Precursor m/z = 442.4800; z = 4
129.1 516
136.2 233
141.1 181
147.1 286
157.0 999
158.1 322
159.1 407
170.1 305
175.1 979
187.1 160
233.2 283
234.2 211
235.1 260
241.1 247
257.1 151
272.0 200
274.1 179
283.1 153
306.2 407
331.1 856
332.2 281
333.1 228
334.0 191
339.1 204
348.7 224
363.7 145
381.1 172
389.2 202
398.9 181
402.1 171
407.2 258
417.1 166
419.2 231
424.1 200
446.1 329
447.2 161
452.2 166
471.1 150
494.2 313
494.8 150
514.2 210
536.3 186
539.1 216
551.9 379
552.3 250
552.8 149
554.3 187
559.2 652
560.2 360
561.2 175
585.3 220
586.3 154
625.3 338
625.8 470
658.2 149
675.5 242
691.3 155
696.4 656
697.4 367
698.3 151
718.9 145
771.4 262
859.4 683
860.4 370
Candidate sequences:
- ALFWFDKYHIDGVR [confident]
Elemental formula: C86H119N21O20 | Monoisotopic mass: 1765.8940 Da | Mass error: -1.8 ppm | Explained intensity: 45% | Peptide ends: one end was not made by the enzyme | Order not fixed by the main ion series: A1-W4
Marked peaks:
imm(Y)	136.2
y1-H2O or a2	157.0
imm(W)	159.1
y1	175.1
y2-NH3	257.1
y2	274.1
y3	331.1
y6^2+	348.7
y4	446.1
y8^2+	494.2
b8^2+	536.3
y9^2+	551.9
y5	559.2
y10^2+	625.8
y6	696.4
y6 M+1	697.4
y7	859.4
y7 M+1	860.4

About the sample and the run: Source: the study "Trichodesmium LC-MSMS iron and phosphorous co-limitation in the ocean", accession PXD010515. The sample was prepared from Trichodesmium erythraeum IMS101. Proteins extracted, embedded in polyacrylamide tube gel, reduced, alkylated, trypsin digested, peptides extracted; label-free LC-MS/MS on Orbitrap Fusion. Conditions of this sample: strain: IMS101. The peptides come from proteins digested with trypsin. The mass spectrometer was Orbitrap Fusion. Fragment masses are of low resolution, good to about 0.5 m/z.